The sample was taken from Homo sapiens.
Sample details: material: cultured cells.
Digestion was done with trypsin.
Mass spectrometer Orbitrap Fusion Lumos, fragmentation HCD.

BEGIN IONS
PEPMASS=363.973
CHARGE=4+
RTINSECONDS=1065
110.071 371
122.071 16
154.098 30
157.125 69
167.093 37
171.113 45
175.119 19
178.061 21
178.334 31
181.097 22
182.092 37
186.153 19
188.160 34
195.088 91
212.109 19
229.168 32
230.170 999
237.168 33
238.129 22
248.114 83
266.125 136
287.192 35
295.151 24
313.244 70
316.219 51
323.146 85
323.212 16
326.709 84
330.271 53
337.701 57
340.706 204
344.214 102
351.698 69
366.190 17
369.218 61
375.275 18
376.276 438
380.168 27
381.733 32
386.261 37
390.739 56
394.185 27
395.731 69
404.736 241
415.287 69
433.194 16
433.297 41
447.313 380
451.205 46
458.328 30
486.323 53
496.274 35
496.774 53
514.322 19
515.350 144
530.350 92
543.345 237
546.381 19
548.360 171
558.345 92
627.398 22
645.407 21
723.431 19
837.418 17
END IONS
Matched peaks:
mz,ion
110.071,imm H
230.170,tag ion
238.129,a3
248.114,b3-H2O
266.125,b3
295.151,a4
323.146,b4
323.212,y4++
366.190,a5
376.276,y1
394.185,b5
395.731,b7-H2O++
404.736,b7++
433.194,b6-H2O
447.313,y2
451.205,b6
486.323,internal-AGK(+229.16)
530.350,y6++
543.345,internal-GAGK(+229.16)
548.360,y3
627.398,y4-H2O
Peptide candidates:
1) AGHGAGK(+229.16)PTAK(+229.16) [almost certain]
Modified residues: a TMT 6/10/11-plex tag on K7 and a TMT 6/10/11-plex tag on K11
Molecular formula: C58[13C]8H111N17[15N]2O17
Calculated mass: 1451.8614 Da
Explained intensity: 63%
Source protein: Prolyl endopeptidase (PREP, P48147)
Protein's organism: Homo sapiens
Neutral mass: 1451.863 Da
Order not fixed by the main ion series: A1-H3